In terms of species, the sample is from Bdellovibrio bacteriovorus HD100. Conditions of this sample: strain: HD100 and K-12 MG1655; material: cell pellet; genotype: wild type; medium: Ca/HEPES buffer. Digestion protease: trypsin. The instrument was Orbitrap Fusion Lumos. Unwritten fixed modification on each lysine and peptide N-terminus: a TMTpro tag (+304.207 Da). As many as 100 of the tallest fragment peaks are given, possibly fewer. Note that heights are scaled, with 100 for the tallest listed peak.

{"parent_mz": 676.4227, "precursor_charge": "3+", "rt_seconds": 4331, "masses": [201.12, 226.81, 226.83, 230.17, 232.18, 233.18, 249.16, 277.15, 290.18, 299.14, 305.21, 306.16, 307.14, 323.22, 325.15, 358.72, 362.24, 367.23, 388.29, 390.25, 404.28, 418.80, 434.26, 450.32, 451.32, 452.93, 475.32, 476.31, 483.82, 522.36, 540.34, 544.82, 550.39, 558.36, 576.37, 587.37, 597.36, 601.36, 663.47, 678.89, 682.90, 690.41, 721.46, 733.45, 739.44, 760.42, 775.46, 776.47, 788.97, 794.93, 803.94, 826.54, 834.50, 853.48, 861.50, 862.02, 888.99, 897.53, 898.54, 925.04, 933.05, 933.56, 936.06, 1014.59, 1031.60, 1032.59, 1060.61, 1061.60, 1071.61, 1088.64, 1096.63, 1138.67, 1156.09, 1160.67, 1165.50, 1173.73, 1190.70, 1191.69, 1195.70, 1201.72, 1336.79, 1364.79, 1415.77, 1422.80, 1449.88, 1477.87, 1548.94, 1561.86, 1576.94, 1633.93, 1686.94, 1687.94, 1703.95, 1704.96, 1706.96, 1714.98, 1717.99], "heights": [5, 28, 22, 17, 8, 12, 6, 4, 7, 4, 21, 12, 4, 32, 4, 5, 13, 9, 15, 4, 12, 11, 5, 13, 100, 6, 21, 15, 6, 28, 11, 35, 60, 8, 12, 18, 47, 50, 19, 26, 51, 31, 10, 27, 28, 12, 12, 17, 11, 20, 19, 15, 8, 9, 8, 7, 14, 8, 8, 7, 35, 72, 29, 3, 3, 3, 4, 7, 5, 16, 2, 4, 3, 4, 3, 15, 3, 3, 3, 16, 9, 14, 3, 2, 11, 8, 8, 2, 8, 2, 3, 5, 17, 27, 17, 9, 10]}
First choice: IREINTGIYIVK (secure, 99%)
Mods: only the fixed ones
Monoisotopic mass: 2026.2436 Da
Mass error: +1.3 ppm
Explained intensity: 39%
Bonds covered: 5 of 11
Protein match: Bifunctional protein GlmU (glmU, Q6MHV9)
Protein positions: 161-172
Species: Bdellovibrio bacteriovorus
Measured neutral mass: 2026.246 Da
Labelled peaks: 451.32 is y1 | 550.39 is y2 | 682.90 is b9++ | 601.36 is b8++ | 597.36 is y8-H2O++ | 544.82 is b7++ | 739.44 is b10++ | 305.21 is cleaved tag | 663.47 is y3 | 1088.64 is b7 | 1201.72 is b8 | 1173.73 is a8 | 826.54 is y4 | 1364.79 is b9 | 540.34 is y7-H2O++ | 788.97 is b11++ | 1449.88 is a10 | 1336.79 is a9 | 1576.94 is b11 | 1477.87 is b10 | 1548.94 is a11 | 1071.61 is b7-NH3 | 1014.59 is b6-NH3